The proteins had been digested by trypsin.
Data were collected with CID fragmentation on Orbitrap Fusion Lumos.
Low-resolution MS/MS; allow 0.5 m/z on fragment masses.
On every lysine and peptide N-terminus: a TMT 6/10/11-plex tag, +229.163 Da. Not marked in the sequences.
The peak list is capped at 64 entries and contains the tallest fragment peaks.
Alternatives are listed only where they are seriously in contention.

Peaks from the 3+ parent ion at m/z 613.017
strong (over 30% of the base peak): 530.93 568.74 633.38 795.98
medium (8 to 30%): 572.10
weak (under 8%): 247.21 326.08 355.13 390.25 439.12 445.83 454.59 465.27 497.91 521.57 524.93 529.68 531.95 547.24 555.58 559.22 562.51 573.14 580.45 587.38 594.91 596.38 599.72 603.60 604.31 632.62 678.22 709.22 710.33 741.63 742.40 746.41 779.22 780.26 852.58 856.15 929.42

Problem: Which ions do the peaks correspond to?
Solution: 445.83 [b(6)-H2O++], 572.10 [y(5)], 573.14 [y(5) isotope], 580.45 [y(8)++], 633.38 [b(7)++], 678.22 [b(4)], 746.41 [b(9)++], 795.98 [b(10)++], 852.58 [b(11)++], 929.42 [y(6)]

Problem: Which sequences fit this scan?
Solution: TFTVTEKPEVID (very high, 99%)

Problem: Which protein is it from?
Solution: Immunoglobulin G-binding protein G (spg, P06654, Streptococcus sp.), residues 277 to 288.

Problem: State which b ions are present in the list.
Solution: b4, b7, b9, b10 and b11.

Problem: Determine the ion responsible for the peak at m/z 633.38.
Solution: For m/z 633.38, the assignment is b(7)++: the first 7 residues (TFTVTEK), charge 2+.

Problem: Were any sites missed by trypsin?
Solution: No site was missed.